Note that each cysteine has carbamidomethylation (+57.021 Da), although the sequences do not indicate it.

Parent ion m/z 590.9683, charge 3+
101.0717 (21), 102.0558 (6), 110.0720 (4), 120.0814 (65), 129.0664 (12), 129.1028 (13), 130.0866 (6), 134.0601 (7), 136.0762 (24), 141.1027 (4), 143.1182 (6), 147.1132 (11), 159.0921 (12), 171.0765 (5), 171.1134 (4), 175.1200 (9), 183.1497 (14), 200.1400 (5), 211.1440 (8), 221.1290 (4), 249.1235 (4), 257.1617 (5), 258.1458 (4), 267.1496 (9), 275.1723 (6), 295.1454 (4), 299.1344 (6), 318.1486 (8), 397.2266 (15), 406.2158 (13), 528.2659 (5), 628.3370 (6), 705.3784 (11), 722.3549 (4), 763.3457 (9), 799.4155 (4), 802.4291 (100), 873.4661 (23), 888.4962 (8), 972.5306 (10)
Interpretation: GASTFSTFVAPLWMQK [confident, 99%]
Molecular formula: C83H123N19O22S; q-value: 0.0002; Species: Trypanosoma brucei; Measured neutral mass: 1769.883 Da; Order taken from the database: G1-A2, S3-F8, L12-W13
Peaks accounted for: 802.4291 -> y6 | 120.0814 -> Imm-F | 873.4661 -> y7 | 101.0717 -> a2 | 397.2266 -> internal PLW | 183.1497 -> internal PL-CO | 129.1028 -> y1-H2O | 406.2158 -> y3 | 129.0664 -> b2 | 159.0921 -> Imm-W | 147.1132 -> y1 | 705.3784 -> y5 | 972.5306 -> y8 | 211.1440 -> internal PL | 143.1182 -> internal VA-CO | 299.1344 -> b4-H2O | 275.1723 -> y2 | 130.0866 -> y1-NH3 | 257.1617 -> y2-H2O | 528.2659 -> internal PLWM | 221.1290 -> internal TF-CO | 171.1134 -> internal VA | 249.1235 -> internal TF | 258.1458 -> y2-NH3

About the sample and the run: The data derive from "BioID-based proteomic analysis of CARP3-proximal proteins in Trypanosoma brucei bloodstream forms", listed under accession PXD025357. Sample origin: Trypanosoma brucei. Sample conditions: material: cells; time: bloodstream form. Peptides were generated by digestion with trypsin. The instrument in this experiment was Q Exactive. Fragments with a clear isotope pattern were recalculated as singly charged ions.